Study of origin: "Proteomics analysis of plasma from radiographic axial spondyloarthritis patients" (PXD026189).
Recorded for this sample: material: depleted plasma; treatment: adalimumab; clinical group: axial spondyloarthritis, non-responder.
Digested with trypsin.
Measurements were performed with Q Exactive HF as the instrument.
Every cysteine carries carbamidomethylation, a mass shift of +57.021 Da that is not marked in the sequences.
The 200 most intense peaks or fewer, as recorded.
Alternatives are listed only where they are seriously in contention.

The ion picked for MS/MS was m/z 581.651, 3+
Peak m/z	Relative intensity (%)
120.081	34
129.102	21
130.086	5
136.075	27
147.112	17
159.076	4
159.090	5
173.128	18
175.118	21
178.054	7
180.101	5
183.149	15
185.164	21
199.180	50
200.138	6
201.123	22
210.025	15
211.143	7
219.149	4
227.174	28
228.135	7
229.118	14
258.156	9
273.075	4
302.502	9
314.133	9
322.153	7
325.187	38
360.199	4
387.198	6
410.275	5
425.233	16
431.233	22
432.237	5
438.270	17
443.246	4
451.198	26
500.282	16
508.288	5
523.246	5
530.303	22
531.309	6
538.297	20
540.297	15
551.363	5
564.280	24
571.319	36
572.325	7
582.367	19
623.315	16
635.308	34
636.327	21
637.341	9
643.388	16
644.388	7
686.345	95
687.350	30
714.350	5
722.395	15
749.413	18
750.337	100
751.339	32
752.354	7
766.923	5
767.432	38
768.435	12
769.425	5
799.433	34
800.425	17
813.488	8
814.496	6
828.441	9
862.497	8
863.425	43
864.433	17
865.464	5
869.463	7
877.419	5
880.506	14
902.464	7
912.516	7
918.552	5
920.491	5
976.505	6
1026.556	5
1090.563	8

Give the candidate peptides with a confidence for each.
LLSEPINIIDALEM[Oxidation]R
Chance of being right: 99%
Next best: none

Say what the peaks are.
y1 (175.12), a2 (199.18), b2 (227.17), y2-64 (258.16), int(SEP) (314.13), y2 (322.15), int(PIN) (325.19), y3-64 (387.20), b4-18 (425.23), int(PINI) (438.27), b4 (443.25), y3 (451.20), y4-64 (500.28), b5 (540.30), y4 (564.28), y5-64 (571.32), y5-64 iso1 (572.33), y5 (635.31), y6-64 (686.35), y6-64 iso1 (687.35), b7-18 (749.41), y6 (750.34), y6 iso1 (751.34), b7 (767.43), b7 iso1 (768.44), y7-64 (799.43), b8-18 (862.50), y7 (863.43), y7 iso1 (864.43), b8 (880.51), y8-64 (912.52), y8 (976.51), y9-64 (1026.56), y9 (1090.56)

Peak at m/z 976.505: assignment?
Ion y8 is the peak at m/z 976.505: the last 8 residues (IIDALEMR), charge 1+.

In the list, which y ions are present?
y1, y2, y3, y4, y5, y6, y7, y8 and y9.

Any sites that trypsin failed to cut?
No missed sites.